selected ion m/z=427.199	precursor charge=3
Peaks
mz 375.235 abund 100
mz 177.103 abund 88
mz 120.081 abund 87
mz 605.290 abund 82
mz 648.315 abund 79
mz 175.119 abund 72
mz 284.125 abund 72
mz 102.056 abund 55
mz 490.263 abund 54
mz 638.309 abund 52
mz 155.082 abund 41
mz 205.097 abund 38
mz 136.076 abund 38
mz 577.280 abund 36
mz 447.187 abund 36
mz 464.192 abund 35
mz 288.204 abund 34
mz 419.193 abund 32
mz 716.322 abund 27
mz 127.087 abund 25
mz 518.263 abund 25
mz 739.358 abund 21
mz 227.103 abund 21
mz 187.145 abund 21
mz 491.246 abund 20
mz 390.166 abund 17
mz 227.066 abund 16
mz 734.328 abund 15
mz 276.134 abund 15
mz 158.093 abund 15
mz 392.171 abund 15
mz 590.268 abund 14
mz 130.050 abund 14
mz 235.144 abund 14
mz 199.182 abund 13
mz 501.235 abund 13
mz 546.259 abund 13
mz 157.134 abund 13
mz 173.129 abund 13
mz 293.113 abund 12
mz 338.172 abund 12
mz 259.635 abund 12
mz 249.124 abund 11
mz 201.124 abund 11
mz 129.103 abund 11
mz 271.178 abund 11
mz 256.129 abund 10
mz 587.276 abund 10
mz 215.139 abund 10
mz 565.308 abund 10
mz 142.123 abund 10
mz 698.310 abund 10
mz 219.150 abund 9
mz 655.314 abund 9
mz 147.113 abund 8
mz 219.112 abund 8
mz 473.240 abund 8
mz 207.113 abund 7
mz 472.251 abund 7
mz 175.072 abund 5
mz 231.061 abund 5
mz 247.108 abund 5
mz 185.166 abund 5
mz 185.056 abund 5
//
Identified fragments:
102.056 → Imm-E
127.087 → a2
136.076 → Imm-Y
155.082 → b2
158.093 → y1-NH3
173.129 → int(SI-CO)
175.119 → y1
201.124 → int(SI)
227.103 → int(PE)
231.061 → int(DD)
256.129 → a3
271.178 → y2-NH3
284.125 → b3
288.204 → y2
293.113 → int(EY)
375.235 → y3
390.166 → int(PEY)
419.193 → a4
447.187 → b4
472.251 → y4-H2O
473.240 → y4-NH3
490.263 → y4
518.263 → a5
546.259 → b5
587.276 → y5-H2O
605.290 → y5
716.322 → y6-H2O
734.328 → y6
Candidate sequences:
1) GPEYVEDDSIR, confident
Modifications: none; Formula: C54H82N14O22; Monoisotopic mass: 1278.5728 Da; Share of listed intensity explained: 53%; Cleavages seen: 9 of 10; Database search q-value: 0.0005; Order not fixed by the main ion series: G1-P2

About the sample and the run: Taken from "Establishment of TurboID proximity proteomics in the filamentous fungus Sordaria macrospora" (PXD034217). The sample was prepared from Sordaria macrospora. Conditions of this sample: material: mycelium; medium: Sordaria Westergaard's medium with 50 nM biotin and 40 mg/L arginine; time: 4 days growth; treatment: biotin boost 10 µM, 30 min; extract: biotin affinity purification (Strep-Tactin). Protein digestion was performed with trypsin. Spectra were acquired on Q Exactive HF. Note that fragments of known charge are reported as if singly charged.